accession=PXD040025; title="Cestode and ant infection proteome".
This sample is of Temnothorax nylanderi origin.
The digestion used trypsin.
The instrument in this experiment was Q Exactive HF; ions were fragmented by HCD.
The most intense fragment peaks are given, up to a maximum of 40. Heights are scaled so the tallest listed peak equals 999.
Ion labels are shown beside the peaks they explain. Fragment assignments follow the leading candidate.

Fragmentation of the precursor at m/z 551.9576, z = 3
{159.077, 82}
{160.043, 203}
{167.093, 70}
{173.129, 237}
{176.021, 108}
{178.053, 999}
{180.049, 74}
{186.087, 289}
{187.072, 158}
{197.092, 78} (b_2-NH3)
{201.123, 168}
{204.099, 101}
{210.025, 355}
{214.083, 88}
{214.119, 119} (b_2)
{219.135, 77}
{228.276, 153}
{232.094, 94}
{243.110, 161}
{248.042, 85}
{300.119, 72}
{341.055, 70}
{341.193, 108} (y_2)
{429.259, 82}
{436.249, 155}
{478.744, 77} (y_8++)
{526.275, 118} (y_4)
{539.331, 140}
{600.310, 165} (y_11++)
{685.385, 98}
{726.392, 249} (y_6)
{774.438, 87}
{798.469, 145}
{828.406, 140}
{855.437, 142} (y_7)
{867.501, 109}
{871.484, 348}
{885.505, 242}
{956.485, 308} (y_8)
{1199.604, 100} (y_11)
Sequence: VNQIGSVTESINAH[+57.0215]K (prob. 0.75)